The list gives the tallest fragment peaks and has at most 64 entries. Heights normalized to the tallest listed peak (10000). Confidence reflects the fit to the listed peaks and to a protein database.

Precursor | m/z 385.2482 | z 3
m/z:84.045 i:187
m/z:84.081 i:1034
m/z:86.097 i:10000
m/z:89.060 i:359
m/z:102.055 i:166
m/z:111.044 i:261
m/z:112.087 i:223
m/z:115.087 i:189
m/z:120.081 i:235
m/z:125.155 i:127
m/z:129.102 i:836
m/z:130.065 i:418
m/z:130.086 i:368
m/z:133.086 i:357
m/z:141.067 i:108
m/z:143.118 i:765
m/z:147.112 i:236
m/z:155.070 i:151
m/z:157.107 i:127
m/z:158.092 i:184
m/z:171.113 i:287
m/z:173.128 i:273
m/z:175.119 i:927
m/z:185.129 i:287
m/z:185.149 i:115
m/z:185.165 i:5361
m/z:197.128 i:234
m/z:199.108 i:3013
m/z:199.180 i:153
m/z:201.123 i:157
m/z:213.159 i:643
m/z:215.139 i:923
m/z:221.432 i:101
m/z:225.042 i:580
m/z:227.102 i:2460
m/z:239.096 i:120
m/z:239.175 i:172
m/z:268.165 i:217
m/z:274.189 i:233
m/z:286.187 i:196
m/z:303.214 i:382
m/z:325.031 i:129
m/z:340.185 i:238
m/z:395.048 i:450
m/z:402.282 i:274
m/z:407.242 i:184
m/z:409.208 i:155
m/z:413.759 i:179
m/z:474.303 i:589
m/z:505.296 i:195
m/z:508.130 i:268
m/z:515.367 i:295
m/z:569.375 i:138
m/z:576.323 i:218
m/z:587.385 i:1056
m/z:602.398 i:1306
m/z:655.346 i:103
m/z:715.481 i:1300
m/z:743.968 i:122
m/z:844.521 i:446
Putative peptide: LVPELSLVRK
Confidence: almost certain
Theoretical neutral mass: 1152.7230 Da
Error: -0.2 ppm
Bond coverage: 8 of 9
Species: Priestia megaterium
Fragment annotation: 84.045 [imm. E-H2O]; 84.081 [imm. K-NH3]; 86.097 [imm. L/I]; 102.055 [imm. E]; 112.087 [imm. R-NH3]; 129.102 [y1-H2O]; 130.086 [y1-NH3]; 147.112 [y1]; 173.128 [LS-CO internal]; 185.165 [a2]; 197.128 [VP internal]; 199.108 [PE-CO internal]; 201.123 [LS internal]; 213.159 [b2]; 227.102 [PE internal]; 286.187 [y2-NH3]; 303.214 [y2]; 340.185 [PEL internal]; 402.282 [y3]; 413.759 [y7-H2O²⁺]; 515.367 [y4]; 602.398 [y5]; 715.481 [y6]; 844.521 [y7]

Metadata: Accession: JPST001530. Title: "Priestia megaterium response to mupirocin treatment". Sample organism: Priestia megaterium NBRC 15308 = ATCC 14581. Sample conditions: strain: NBRC 15308 (ATCC 14581). The enzyme used for digestion was trypsin. The spectra were recorded on Q Exactive.